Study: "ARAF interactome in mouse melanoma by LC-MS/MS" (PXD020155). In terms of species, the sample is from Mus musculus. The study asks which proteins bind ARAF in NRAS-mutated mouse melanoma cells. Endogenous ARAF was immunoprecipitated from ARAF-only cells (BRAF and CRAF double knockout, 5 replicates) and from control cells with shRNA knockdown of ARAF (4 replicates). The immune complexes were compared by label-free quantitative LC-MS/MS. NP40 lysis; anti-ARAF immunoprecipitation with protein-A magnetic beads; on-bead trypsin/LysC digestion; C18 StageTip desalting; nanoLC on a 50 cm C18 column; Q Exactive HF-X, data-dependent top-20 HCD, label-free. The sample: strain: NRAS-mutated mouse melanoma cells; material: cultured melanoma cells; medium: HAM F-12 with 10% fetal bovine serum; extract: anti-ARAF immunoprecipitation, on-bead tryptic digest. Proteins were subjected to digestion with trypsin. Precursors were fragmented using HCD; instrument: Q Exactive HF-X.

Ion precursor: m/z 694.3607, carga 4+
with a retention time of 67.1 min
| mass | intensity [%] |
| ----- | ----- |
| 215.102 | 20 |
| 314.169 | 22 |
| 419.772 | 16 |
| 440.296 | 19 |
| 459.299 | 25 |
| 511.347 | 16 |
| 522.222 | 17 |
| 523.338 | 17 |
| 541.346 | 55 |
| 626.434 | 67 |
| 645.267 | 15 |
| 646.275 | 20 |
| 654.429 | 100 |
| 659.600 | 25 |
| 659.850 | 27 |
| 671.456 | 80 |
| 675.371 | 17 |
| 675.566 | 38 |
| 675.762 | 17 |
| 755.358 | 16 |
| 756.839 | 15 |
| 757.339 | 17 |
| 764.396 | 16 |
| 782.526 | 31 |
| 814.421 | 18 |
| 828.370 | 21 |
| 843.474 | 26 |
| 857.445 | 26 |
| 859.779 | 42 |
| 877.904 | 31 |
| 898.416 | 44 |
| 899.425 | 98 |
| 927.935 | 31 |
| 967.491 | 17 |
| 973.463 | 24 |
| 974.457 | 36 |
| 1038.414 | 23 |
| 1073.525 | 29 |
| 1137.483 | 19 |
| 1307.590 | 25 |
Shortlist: not identified